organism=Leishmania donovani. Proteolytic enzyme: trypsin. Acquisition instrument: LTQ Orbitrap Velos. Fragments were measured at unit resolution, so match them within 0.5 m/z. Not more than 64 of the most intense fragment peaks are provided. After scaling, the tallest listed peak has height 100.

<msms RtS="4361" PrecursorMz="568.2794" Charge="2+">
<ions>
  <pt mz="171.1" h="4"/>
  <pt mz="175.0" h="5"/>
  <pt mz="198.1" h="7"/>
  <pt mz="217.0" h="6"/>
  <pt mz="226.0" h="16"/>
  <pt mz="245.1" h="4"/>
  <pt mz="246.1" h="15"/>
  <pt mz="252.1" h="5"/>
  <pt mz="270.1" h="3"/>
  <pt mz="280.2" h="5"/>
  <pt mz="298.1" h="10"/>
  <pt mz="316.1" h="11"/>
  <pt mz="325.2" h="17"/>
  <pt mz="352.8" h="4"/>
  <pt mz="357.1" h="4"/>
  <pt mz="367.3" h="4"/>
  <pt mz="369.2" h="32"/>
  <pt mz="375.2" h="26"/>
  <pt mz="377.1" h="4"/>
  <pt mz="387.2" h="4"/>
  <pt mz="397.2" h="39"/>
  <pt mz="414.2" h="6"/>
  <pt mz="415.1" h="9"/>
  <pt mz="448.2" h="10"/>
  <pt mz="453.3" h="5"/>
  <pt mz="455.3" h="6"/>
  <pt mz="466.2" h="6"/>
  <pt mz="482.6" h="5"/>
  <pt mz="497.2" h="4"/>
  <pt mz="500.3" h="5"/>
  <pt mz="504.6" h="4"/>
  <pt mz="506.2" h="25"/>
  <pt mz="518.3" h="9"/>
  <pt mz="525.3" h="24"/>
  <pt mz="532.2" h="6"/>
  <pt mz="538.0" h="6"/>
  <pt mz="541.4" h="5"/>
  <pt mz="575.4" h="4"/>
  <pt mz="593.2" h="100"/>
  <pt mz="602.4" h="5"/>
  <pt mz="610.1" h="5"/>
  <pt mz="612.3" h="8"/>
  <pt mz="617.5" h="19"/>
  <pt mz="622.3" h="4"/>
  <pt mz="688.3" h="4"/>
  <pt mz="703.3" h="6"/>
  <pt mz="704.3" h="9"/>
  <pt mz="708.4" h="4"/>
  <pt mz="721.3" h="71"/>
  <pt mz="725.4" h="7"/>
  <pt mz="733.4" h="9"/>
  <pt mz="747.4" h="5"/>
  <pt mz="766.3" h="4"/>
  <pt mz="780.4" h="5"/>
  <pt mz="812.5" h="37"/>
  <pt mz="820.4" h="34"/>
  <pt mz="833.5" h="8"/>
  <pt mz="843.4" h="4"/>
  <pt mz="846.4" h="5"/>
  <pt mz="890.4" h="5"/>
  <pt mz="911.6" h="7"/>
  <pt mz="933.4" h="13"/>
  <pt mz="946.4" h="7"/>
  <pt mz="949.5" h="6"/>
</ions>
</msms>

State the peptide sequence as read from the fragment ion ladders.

The precursor, m/z 568.2794 with charge state 2+, has neutral mass 1134.544 Da.

For the y series, read from the C-terminus and start from water plus a proton (19.018):
y1 175.0: +156.0 = R
y2 246.1: +71.1 = A
y3 375.2: +129.1 = E
y4 506.2: +131.0 = M
y5 593.2: +87.0 = S
y6 721.3: +128.1 = K/Q
y7 820.4: +99.1 = V
Last y ion to whole peptide (MH+): 315.2 = a gap (could be E + W, in either order)

Reading from the N-terminal end, the b series starts at a proton (1.007):
b2 217.0: +216.0 = a gap (could be D + T, or E + S, in either order)
b3 316.1: +99.1 = V
b4 415.1: +99.0 = V
b ion 890.4: +475.3 = unidentified residues
MH+ minus water minus the last b ion: 227.1 = a gap (could be A + R, or K/Q + V, or L/I + N, in either order)

These singly charged ions give only part of the sequence: {216.0}VV(K/Q)SMEAR.

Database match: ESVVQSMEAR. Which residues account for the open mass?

- ES: calculated 216.075, observed 216.0
Calculated mass 1134.534 Da; observed 1134.544 Da.

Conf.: 99%
Peak assignments: {"175.0": "y1", "246.1": "y2", "375.2": "y3", "506.2": "y4", "593.2": "y5", "721.3": "y6", "820.4": "y7", "217.0": "b2", "316.1": "b3", "415.1": "b4", "890.4": "b8", "357.1": "y3-H2O", "703.3": "y6-H2O", "704.3": "y6-NH3", "298.1": "b3-H2O", "397.2": "b4-H2O", "525.3": "b5-H2O", "612.3": "b6-H2O", "387.2": "a4", "733.4": "a7", "933.4": "a9"}